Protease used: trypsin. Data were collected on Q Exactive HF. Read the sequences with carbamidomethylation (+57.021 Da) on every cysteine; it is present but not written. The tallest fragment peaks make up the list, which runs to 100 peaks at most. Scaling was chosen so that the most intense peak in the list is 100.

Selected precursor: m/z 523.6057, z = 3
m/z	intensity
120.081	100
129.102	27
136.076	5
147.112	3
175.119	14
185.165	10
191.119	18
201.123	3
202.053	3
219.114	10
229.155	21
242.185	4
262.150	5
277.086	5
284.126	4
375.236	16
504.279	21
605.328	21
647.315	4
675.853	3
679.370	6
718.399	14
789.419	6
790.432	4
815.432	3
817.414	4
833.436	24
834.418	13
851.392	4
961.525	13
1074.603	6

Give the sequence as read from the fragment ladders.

The neutral mass is 1567.795 Da for the 3+ precursor at m/z 523.6057.

y ladder as read from the C-terminus, with water plus a proton (19.018) as the base:
y1 175.119: +156.101 = R
y2 262.150: +87.031 = S
y3 375.236: +113.086 = L/I
y4 504.279: +129.043 = E
y5 605.328: +101.049 = T
y6 718.399: +113.071 = L/I
y7 833.436: +115.037 = D
y8 961.525: +128.089 = K
y9 1074.603: +113.078 = L/I
End of the y ladder to MH+: 494.20 = unidentified residues

b series, reading in from the N-terminus, initial value a proton (1.007):
b2 219.114: +218.107 = a gap, perhaps A + F
b? 851.392: +632.278 = unidentified residues

Given the precursor mass, the b ion at 219.114 and the y ion at 1074.603 break bonds that are 276.09 apart: a gap, perhaps E + F, or E + M(+15.99)

From these steps alone: [218.107][276.09]LKDLTELSR. Leu and Ile weigh the same, so both are written L.

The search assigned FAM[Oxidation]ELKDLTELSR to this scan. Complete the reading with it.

FA accounts for the 218.107 gap (calc. 218.106).
M[Oxidation]E accounts for the 276.09 gap (calc. 276.078).
Whole peptide: calculated 1567.792 Da, measured 1567.795.

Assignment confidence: confident, 99%
Ions assigned:
| m/z | ion |
|---|---|
| 120.081 | imm(F) |
| 175.119 | y1+ |
| 191.119 | a2+ |
| 201.123 | int. LS |
| 219.114 | b2+ |
| 242.185 | int. LK |
| 262.150 | y2+ |
| 277.086 | int. M[Oxidation]E |
| 375.236 | y3+ |
| 504.279 | y4+ |
| 605.328 | y5+ |
| 675.853 | y11++ |
| 718.399 | y6+ |
| 815.432 | y7-H2O+ |
| 833.436 | y7+ |
| 851.392 | b7+ |
| 961.525 | y8+ |
| 1074.603 | y9+ |